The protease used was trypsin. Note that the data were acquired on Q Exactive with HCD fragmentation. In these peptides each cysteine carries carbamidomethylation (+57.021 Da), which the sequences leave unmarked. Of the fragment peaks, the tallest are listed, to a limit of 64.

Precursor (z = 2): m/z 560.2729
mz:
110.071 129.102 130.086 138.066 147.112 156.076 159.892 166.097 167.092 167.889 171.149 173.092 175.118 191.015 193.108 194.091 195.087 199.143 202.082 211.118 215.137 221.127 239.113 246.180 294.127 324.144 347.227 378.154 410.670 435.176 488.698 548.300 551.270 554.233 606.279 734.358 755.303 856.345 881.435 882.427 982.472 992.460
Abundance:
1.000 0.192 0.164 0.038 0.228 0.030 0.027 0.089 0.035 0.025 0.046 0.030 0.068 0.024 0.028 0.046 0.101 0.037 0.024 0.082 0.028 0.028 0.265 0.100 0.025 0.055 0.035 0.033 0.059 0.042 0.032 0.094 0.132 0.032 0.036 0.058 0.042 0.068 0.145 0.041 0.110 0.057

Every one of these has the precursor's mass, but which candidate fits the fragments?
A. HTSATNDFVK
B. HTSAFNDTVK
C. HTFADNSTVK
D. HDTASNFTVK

C, peptide HTFADNSTVK.

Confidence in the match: almost certain, 99%
Fragment ions:
147.112: y1
246.180: y2
347.227: y3
548.300: y5
734.358: y7
881.435: y8
982.472: y9
239.113: b2
129.102: y1-H2O
130.086: y1-NH3
554.233: b5-H2O
755.303: b7-H2O
378.154: b7-H2O^2+
856.345: b8-H2O
211.118: a2
551.270: prec-H2O^2+
202.082: internal NS
110.071: H immonium